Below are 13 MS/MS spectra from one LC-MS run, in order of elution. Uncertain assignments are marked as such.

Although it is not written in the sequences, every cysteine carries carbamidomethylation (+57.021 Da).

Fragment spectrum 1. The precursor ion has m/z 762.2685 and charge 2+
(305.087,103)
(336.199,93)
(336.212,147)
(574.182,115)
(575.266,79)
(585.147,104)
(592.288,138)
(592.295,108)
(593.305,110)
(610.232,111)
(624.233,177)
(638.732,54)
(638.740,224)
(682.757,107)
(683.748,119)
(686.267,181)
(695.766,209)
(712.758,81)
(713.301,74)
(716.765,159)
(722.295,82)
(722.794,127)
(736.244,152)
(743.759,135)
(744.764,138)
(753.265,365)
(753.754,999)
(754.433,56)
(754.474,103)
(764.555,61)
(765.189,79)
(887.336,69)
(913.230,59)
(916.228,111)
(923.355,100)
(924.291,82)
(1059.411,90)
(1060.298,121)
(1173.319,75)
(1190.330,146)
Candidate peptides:
1. CSGCHSY(+79.97)QESTK - 0.55
2. CSGCHS(+79.97)YQESTK - 0.30
Organism: Homo sapiens; Measured neutral mass: 1522.522 Da
Ion assignments (top candidate): 305.087 b_3+ | 575.266 y_5-NH3+ | 592.295 y_5+ | 610.232 y_9++ | 638.740 y_10++ | 753.265 prec-H2O++ | 753.754 prec-NH3++ | 1059.411 y_8+ | 1060.298 b_8+

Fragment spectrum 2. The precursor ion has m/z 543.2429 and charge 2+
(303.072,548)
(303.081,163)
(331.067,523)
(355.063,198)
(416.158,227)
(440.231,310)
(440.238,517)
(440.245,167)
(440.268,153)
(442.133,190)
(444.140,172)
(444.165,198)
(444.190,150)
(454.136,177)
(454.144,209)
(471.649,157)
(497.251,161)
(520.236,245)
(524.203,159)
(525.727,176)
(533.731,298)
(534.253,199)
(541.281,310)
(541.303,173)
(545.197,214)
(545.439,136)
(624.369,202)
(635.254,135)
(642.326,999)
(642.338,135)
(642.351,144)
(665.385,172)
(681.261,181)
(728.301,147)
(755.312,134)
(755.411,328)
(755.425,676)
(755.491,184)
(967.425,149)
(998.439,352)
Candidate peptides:
1. SY(+79.97)LTTHQR - 0.98
Monoisotopic mass: 1084.4703 Da; Explained intensity: 40%; Cleavages seen: 5 of 7; Organism: Homo sapiens; Measured neutral mass: 1084.471 Da
Ion assignments: 303.072 a_2+ | 331.067 b_2+ | 416.158 a_3+ | 440.238 y_3+ | 541.281 y_4+ | 545.197 b_4+ | 642.326 y_5+ | 755.411 y_6+ | 998.439 y_7+

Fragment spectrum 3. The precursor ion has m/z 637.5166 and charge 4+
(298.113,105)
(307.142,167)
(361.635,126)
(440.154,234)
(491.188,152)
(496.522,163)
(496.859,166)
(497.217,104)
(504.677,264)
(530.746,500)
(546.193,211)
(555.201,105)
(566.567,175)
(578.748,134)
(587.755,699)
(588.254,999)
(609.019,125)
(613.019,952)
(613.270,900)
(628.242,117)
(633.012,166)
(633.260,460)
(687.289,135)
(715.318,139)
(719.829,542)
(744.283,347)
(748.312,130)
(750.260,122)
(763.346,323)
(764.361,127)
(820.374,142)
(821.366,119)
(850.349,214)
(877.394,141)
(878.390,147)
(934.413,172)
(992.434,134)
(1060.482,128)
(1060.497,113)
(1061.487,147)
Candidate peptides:
1. RDSS(+79.97)SHEETPGSHPLYGHGECK - 0.35
2. RDS(+79.97)SSHEETPGSHPLYGHGECK - 0.35
3. RDSSS(+79.97)HEETPGSHPLYGHGECK - 0.20
Organism: Homo sapiens; Measured neutral mass: 2546.037 Da
Ion assignments (top candidate): 307.142 y_2+ | 440.154 b_7++ | 496.522 b_13+++ | 496.859 b_13+++ isotope | 504.677 b_8++ | 530.746 y_9++ | 546.193 b_9-H2O++ | 555.201 b_9++ | 566.567 b_15+++ | 613.019 prec-H3PO4++++ | 613.270 prec-H3PO4++++ isotope | 633.012 prec-H2O++++ | 633.260 prec-NH3++++ | 687.289 y_6+ | 719.829 y_13++ | 744.283 b_13++ | 750.260 b_6+ | 850.349 y_7+ | 1060.482 y_9+ | 1061.487 y_9+ isotope

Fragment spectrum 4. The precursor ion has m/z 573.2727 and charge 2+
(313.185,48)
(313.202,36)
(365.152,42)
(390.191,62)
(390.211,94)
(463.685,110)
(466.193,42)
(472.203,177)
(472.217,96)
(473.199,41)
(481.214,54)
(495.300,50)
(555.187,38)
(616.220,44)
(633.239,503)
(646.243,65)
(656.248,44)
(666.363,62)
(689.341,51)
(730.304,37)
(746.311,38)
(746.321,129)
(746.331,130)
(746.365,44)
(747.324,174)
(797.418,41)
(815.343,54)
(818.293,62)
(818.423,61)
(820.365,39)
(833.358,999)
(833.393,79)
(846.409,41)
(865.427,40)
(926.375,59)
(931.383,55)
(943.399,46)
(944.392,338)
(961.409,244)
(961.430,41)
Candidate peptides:
1. ALQSLY(+79.97)TNR - 0.99
Monoisotopic mass: 1144.5278 Da; Explained intensity: 64%; Cleavages seen: 5 of 8; Organism: Homo sapiens; Measured neutral mass: 1144.531 Da
Ion assignments: 313.185 b_3+ | 365.152 y_5-NH3++ | 390.211 y_3+ | 472.203 y_7-H2O++ | 481.214 y_7++ | 495.300 b_5-H2O+ | 616.220 y_4-NH3+ | 633.239 y_4+ | 746.321 y_5+ | 815.343 y_6-H2O+ | 833.358 y_6+ | 943.399 y_7-H2O+ | 944.392 y_7-NH3+ | 961.409 y_7+

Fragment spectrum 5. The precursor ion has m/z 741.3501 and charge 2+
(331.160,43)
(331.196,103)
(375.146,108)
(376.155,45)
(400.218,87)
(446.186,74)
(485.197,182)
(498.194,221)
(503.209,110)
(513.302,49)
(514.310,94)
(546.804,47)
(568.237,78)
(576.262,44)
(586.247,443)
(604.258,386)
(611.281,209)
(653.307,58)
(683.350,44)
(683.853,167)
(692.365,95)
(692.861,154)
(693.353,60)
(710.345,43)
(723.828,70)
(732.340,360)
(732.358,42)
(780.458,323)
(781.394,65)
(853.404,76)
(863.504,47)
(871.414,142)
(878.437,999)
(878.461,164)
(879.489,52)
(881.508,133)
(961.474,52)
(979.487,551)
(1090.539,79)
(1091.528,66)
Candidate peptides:
1. GTDTQTPAVLS(+79.97)PSK - 0.90
2. GTDTQTPAVLSPS(+79.97)K - 0.05
Monoisotopic mass: 1480.6811 Da; Explained intensity: 83%; Cleavages seen: 8 of 13; Organism: Homo sapiens; Measured neutral mass: 1480.686 Da
Ion assignments (top candidate): 331.160 int TQT | 331.196 y_3+ | 375.146 b_4+ | 400.218 y_4-H3PO4+ | 446.186 int TDTQ | 485.197 b_5-H2O+ | 498.194 y_4+ | 503.209 b_5+ | 513.302 y_5-H3PO4+ | 576.262 a_6+ | 586.247 b_6-H2O+ | 604.258 b_6+ | 611.281 y_5+ | 653.307 y_12-H2O++ | 692.365 prec-H3PO4++ | 692.861 prec-H3PO4++ isotope | 710.345 y_6+ | 732.340 prec-H2O++ | 780.458 y_8-H3PO4+ | 781.394 y_7+ | 853.404 b_9-H2O+ | 871.414 b_9+ | 878.437 y_8+ | 881.508 y_9-H3PO4+ | 961.474 y_9-H2O+ | 979.487 y_9+

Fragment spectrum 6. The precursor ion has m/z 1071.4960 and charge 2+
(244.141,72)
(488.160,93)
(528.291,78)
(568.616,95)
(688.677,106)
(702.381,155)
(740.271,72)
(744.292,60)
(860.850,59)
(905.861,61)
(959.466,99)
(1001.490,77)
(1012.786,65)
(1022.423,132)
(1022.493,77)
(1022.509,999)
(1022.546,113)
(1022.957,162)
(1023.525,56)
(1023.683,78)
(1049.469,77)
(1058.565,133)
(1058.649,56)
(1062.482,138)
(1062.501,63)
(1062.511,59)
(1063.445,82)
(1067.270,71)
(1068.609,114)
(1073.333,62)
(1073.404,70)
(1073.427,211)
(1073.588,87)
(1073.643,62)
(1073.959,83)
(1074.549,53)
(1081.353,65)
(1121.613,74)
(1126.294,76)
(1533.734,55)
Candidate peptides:
1. SRTS(+79.97)VQTEDDQLIAGQSAR - 0.25
2. SRTSVQT(+79.97)EDDQLIAGQSAR - 0.15
3. SRT(+79.97)SVQTEDDQLIAGQSAR - 0.10
4. S(+79.97)RTSVQTEDDQLIAGQSAR - 0.10
5. something else - 0.40
Measured neutral mass: 2140.977 Da
Ion assignments (top candidate): 244.141 b_2+ | 488.160 int EDDQ | 702.381 y_7+ | 1022.509 prec-H3PO4++ | 1058.565 y_10+ | 1062.482 prec-H2O++

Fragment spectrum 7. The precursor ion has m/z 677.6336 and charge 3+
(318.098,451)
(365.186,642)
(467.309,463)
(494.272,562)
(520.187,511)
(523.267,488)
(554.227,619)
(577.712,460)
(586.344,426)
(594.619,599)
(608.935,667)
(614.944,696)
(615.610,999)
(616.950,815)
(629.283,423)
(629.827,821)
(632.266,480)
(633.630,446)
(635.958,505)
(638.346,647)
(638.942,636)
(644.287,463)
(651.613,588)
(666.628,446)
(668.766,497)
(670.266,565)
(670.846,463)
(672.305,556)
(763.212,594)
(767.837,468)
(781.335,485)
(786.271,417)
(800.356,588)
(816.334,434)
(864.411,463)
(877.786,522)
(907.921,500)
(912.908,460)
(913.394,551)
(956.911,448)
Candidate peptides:
1. TSQDY(+79.97)QALTVHDNLAM(+15.99)K - 0.50
2. TSQDYQALT(+79.97)VHDNLAM(+15.99)K - 0.05
3. something else - 0.45
Measured neutral mass: 2029.879 Da
Ion assignments (top candidate): 365.186 y_3+ | 614.944 y_15+++ | 800.356 y_13++ | 912.908 y_15-H2O++ | 913.394 y_15-NH3++ | 956.911 y_16-NH3++

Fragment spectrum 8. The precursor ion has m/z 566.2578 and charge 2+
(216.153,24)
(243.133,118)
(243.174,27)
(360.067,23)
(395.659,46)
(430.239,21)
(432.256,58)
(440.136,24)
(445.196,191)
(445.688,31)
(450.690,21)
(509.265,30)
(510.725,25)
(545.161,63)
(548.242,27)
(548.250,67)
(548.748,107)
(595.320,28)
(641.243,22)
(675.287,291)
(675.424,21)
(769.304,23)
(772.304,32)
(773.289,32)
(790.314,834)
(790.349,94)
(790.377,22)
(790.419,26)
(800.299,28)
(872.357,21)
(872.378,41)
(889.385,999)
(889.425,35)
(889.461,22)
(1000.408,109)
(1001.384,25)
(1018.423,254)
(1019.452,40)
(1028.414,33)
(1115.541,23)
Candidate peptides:
1. LEVDY(+79.97)SIGR - 0.99
Monoisotopic mass: 1130.5009 Da; Explained intensity: 78%; Cleavages seen: 5 of 8; Organism: Homo sapiens; Measured neutral mass: 1130.501 Da
Ion assignments: 243.133 b_2+ | 395.659 y_6++ | 432.256 y_4+ | 445.196 y_7++ | 545.161 int VDY(+79.97)S | 675.287 y_5+ | 772.304 y_6-H2O+ | 773.289 y_6-NH3+ | 790.314 y_6+ | 872.357 y_7-NH3+ | 889.385 y_7+ | 1000.408 y_8-H2O+ | 1001.384 y_8-NH3+ | 1018.423 y_8+

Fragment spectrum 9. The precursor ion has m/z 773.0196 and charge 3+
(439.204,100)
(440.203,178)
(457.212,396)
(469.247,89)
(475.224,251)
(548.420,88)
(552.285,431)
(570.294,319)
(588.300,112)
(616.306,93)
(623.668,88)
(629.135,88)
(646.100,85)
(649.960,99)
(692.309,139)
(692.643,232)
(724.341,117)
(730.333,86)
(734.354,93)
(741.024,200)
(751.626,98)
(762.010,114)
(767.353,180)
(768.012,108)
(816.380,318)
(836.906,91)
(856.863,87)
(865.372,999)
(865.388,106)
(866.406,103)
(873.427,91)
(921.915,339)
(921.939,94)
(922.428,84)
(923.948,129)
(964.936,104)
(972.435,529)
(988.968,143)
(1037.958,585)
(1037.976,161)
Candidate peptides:
1. EIMTLGQENQTSSVS(+79.97)DDRVK - 0.35
2. EIMTLGQENQTSS(+79.97)VSDDRVK - 0.15
3. EIMTLGQENQTS(+79.97)SVSDDRVK - 0.10
4. something else - 0.40
Measured neutral mass: 2316.037 Da
Ion assignments (top candidate): 457.212 b_4-H2O+ | 475.224 b_4+ | 570.294 b_5-H2O+ | 588.300 b_5+ | 692.309 y_18+++ | 692.643 y_18+++ isotope | 816.380 y_15-H3PO4++ | 856.863 y_15-NH3++ | 865.372 y_15++ | 921.915 y_16++ | 972.435 y_17++ | 988.968 y_18-H3PO4++ | 1037.958 y_18++

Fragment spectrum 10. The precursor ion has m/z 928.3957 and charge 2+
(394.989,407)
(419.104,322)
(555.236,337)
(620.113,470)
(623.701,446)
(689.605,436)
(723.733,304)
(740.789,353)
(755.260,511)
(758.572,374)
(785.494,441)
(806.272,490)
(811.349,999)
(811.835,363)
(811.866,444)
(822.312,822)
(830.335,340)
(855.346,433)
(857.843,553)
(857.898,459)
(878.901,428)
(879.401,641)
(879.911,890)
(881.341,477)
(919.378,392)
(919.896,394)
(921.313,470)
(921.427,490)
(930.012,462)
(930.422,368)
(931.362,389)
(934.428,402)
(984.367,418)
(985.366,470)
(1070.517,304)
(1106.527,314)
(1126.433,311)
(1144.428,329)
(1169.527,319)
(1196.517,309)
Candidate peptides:
1. AYHNS(+79.97)PAYLAY(+79.97)INAK - 0.80
2. AYHNS(+79.97)PAY(+79.97)LAYINAK - 0.10
Organism: Homo sapiens; Measured neutral mass: 1854.777 Da
Ion assignments (top candidate): 555.236 b_5-H3PO4+ | 811.349 y_13++ | 855.346 b_14++ | 879.401 prec-H3PO4++ | 919.378 prec-H2O++ | 919.896 prec-NH3++ | 984.367 b_8+ | 985.366 b_8+ isotope | 1070.517 b_10-H3PO4+ | 1106.527 y_9+

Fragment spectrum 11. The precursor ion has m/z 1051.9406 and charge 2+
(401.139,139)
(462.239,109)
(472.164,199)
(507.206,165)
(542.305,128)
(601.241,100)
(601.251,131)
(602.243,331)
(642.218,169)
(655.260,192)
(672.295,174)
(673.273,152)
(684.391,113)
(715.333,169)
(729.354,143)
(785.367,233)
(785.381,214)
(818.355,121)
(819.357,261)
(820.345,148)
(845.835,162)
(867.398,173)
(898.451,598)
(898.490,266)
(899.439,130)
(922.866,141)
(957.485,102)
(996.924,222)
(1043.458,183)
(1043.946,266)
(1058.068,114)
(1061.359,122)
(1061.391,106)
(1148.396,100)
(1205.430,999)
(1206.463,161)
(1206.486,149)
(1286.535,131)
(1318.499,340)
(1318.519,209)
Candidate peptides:
1. LDQEDALLGSY(+79.97)PVDDGCR - 0.90
Monoisotopic mass: 2101.8664 Da; Explained intensity: 38%; Cleavages seen: 8 of 17; Organism: Homo sapiens; Measured neutral mass: 2101.867 Da
Ion assignments: 507.206 y_4+ | 601.251 b_5+ | 655.260 b_6-NH3+ | 672.295 b_6+ | 785.367 b_7+ | 818.355 y_7+ | 898.451 b_8+ | 1061.391 y_8+ | 1148.396 y_9+ | 1205.430 y_10+ | 1318.519 y_11+

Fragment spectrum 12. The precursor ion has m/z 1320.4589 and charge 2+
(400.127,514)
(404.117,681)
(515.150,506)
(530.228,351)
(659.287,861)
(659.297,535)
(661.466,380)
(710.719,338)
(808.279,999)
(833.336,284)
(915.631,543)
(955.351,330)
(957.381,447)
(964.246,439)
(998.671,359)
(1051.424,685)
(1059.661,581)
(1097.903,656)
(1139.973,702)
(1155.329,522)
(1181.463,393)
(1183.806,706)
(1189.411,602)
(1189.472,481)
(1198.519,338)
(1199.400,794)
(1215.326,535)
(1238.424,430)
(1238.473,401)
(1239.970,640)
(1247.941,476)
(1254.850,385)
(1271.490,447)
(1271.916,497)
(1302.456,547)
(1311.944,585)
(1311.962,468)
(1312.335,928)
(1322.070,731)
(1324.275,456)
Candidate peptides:
1. EREDESSS(+79.97)MFDEYFQECQDE - 0.55
2. EREDESSSMFDEY(+79.97)FQECQDE - 0.30
3. something else - 0.15
Organism: Homo sapiens; Measured neutral mass: 2638.903 Da
Ion assignments (top candidate): 530.228 b_4+ | 808.279 y_6+ | 833.336 b_7+ | 955.351 y_7+ | 1189.411 b_18++ | 1238.424 b_19-NH3++ | 1271.490 prec-H3PO4++ | 1311.944 prec-NH3++

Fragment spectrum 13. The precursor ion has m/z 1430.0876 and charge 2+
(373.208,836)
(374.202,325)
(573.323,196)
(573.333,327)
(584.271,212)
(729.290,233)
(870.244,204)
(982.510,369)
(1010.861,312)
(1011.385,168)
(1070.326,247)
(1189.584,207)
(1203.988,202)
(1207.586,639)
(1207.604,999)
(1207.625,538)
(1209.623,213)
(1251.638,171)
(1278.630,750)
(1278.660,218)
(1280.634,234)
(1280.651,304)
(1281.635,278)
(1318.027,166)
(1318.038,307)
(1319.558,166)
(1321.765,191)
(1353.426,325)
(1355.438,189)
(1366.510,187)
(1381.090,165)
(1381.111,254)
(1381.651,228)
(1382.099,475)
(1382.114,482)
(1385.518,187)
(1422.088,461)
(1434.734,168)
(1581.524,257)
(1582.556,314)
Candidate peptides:
1. (-17.03)-QITQEEDDS(+79.97)DEEVAPENFFSLPEK - 0.55
2. (-17.03)-QIT(+79.97)QEEDDSDEEVAPENFFSLPEK - 0.35
Organism: Homo sapiens; Measured neutral mass: 2858.161 Da
Ion assignments (top candidate): 373.208 y_3+ | 573.323 y_5+ | 1011.385 b_9-H3PO4+ | 1189.584 y_10-H2O+ | 1207.604 y_10+ | 1278.630 y_11+ | 1318.038 y_22++ | 1353.426 b_11+ | 1381.111 prec-H3PO4++ | 1581.524 b_13+

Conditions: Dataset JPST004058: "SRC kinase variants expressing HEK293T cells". Sample origin: Homo sapiens. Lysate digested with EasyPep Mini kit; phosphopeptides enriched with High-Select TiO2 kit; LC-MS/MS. Sample conditions: strain: HEK293T; material: cell lysate; extract: TiO2 phosphopeptide enrichment. Enzyme used for proteolysis: trypsin.